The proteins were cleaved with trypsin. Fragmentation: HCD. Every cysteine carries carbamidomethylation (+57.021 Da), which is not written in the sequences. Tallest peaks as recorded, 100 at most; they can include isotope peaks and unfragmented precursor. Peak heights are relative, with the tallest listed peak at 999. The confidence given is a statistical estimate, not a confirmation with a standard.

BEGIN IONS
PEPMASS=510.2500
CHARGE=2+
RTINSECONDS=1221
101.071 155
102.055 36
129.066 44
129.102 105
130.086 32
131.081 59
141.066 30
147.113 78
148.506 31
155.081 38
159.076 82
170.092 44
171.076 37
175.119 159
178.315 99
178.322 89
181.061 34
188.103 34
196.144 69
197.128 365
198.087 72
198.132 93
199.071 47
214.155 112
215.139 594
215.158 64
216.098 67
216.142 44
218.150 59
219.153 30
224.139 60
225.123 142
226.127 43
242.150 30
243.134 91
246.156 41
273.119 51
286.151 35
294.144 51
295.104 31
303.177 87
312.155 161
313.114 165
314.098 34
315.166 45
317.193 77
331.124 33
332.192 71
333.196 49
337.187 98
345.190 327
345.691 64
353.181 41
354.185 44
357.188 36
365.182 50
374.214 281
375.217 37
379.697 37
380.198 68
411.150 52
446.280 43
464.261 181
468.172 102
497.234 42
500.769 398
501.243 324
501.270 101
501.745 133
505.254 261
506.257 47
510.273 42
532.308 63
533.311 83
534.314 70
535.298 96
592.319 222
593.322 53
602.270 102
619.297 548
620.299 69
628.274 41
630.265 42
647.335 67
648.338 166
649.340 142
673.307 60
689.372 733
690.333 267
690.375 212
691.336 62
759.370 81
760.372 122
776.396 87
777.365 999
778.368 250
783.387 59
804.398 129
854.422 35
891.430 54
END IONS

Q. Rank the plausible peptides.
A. ELSANMAQR 99%

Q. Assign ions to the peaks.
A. 777.37 [y_7] | 215.14 [a_2] | 619.30 [y_5] | 501.24 [p-18^2] | 374.21 [y_3] | 690.33 [y_6] | 505.25 [y_4] | 778.37 [y_7+i] | 312.16 [b_3-18] | 175.12 [y_1] | 101.07 [immonium Q] | 225.12 [b_2-18] | 501.75 [p-18^2+i] | 602.27 [y_5-17] | 243.13 [b_2] | 303.18 [y_2] | 159.08 [SA internal] | 620.30 [y_5+i] | 691.34 [y_6+i] | 673.31 [y_6-17] | 131.08 [SA-28 internal] | 273.12 [SAN internal] | 506.26 [y_4+i] | 216.14 [a_2+i] | 226.13 [b_2-18+i] | 497.23 [b_5-18] | 628.27 [b_6-18] | 375.22 [y_3+i] | 102.06 [a_1] | 357.19 [y_3-17] | 286.15 [y_2-17] | 141.07 [SA-18 internal]

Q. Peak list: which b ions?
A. b2.

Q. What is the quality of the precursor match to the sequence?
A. Using the theoretical m/z of 510.2506, one obtains an error of -1.1 ppm.

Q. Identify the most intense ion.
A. m/z 777.365 is labelled y_7, which refers to the last 7 residues (SANMAQR), charge 1+.

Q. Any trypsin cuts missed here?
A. It has none.